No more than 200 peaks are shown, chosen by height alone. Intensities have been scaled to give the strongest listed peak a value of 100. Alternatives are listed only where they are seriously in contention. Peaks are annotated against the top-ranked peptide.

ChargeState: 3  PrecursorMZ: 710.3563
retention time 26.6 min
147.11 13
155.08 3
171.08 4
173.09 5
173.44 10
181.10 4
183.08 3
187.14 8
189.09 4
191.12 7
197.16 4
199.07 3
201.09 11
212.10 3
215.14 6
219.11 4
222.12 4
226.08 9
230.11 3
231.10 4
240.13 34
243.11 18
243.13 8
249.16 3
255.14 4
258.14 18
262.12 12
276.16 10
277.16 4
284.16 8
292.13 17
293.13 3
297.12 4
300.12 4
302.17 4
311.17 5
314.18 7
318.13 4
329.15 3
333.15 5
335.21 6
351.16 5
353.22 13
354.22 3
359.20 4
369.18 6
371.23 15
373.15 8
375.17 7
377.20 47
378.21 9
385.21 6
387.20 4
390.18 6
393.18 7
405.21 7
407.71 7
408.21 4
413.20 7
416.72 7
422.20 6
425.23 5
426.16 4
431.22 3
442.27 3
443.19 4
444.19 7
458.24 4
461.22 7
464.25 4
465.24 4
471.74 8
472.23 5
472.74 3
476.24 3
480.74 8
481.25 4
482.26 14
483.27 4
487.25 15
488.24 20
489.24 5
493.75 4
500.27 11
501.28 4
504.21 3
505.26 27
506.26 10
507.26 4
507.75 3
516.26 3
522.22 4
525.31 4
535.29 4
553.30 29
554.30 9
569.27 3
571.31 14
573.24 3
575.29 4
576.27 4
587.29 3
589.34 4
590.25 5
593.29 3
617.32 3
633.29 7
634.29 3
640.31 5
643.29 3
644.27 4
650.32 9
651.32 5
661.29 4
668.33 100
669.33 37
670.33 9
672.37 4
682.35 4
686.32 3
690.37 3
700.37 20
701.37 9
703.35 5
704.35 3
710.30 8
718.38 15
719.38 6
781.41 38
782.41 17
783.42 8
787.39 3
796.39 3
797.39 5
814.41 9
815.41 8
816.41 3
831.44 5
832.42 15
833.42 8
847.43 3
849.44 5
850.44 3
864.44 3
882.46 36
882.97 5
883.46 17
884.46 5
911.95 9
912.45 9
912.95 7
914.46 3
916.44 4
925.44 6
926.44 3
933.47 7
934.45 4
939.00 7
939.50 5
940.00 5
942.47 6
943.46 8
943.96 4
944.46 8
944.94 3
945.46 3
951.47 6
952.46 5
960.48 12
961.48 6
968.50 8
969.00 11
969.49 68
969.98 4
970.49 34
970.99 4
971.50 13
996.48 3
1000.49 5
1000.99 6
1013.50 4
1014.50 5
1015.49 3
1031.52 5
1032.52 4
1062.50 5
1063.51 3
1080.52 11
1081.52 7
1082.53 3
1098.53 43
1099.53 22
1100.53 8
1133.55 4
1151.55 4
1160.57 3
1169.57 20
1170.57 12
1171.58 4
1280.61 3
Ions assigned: y1 +K at 147.11; y2 +E at 276.16; y3 +T at 377.20; y4 +Q at 505.26; y5 +Y at 668.33; y6 +I at 781.41; y7 +T at 882.46; y8 +S at 969.49; y9 +E at 1098.53; y10 +A at 1169.57; b2 +EK at 258.14; b3 +I at 371.23; b4 +E at 500.27; b5 +A at 571.31; b6 +F at 718.38; b7 +N at 832.42; b7^2 at 416.72; b8 +Q at 960.48; b8^2 at 480.74; b9 +A at 1031.52; b10 +E at 1160.57; y4-H2O at 487.25; y4-NH3 at 488.24; y5-H2O at 650.32; y7-H2O at 864.44; y8-H2O at 951.47; y8-NH3 at 952.46; y8-H2O^2 at 476.24; y9-H2O at 1080.52; y10-H2O at 1151.55; y11-NH3 at 1280.61; y11-H2O^2 at 640.31; b2-H2O at 240.13; b3-H2O at 353.22; b4-H2O at 482.26; b5-H2O at 553.30; b5-H2O^2 at 277.16; b6-H2O at 700.37; b7-H2O at 814.41; b7-H2O^2 at 407.71; b8-H2O at 942.47; b8-NH3 at 943.46; b8-H2O^2 at 471.74; b9-H2O at 1013.50; b9-NH3 at 1014.50; b9-H2O^2 at 507.26; int. ST-H2O at 171.08; int. EA-CO at 173.09; int. EA-H2O at 183.08; int. TI-CO at 187.14; int. ST at 189.09; int. AF-CO at 191.12; int. EA at 201.09; int. QT-H2O at 212.10; int. TI at 215.14; int. AF at 219.11; int. QT at 230.11; int. TE at 231.10; int. NQ at 243.11; int. IE at 243.13; int. FN at 262.12; int. STI-H2O at 284.16; int. YQ at 292.13; int. EST-H2O at 300.12; int. STI at 302.17; int. EST at 318.13; int. QAE at 329.15; int. AFN at 333.15; int. YQT-H2O at 375.17; int. FNQ at 390.18; int. YQT at 393.18; int. IYQ at 405.21; int. ESTI at 431.22; int. KIEA at 442.27; int. NQAE at 443.19; int. STIY at 465.24; int. TIYQ at 506.26; int. YQTE at 522.22; int. YQ M+1 at 293.13; b3-H2O M+1 at 354.22; y3 M+1 at 378.21; b7-H2O^2 M+1 at 408.21; b4-H2O M+1 at 483.27; y4-NH3 M+1 at 489.24; b4 M+1 at 501.28; b5-H2O M+1 at 554.30; y5-H2O M+1 at 651.32; y5 M+1 at 669.33; y5 M+2 at 670.33; b6-H2O M+1 at 701.37; b6 M+1 at 719.38; y6 M+1 at 782.41; y6 M+2 at 783.42; b7-H2O M+1 at 815.41; b7-H2O M+2 at 816.41; b7 M+1 at 833.42; y7 M+1 at 883.46; y7 M+2 at 884.46; b8-NH3 M+1 at 944.46; b8-NH3 M+2 at 945.46; b8 M+1 at 961.48; y8 M+1 at 970.49; y8 M+2 at 971.50; b9 M+1 at 1032.52; y9-H2O M+1 at 1081.52; y9-H2O M+2 at 1082.53; y9 M+1 at 1099.53; y9 M+2 at 1100.53; y10 M+1 at 1170.57; y10 M+2 at 1171.58
Assignment: EKIEAFNQAESTIYQTEK - 0.90
Modifications: none
Precursor mass error: +6.9 ppm
Cleavages seen: 16 of 17
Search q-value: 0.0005
Protein: Chaperone protein DnaK (dnaK, Q182E8)
Taxon: Clostridioides difficile

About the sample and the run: Organism: Clostridioides difficile 630. RNA-binding proteins of Clostridium difficile strain 630 were captured from cell lysate with biotinylated bait RNAs on streptavidin beads and identified by mass spectrometry. Proteolytic enzyme: trypsin. Measured on Orbitrap Fusion (HCD).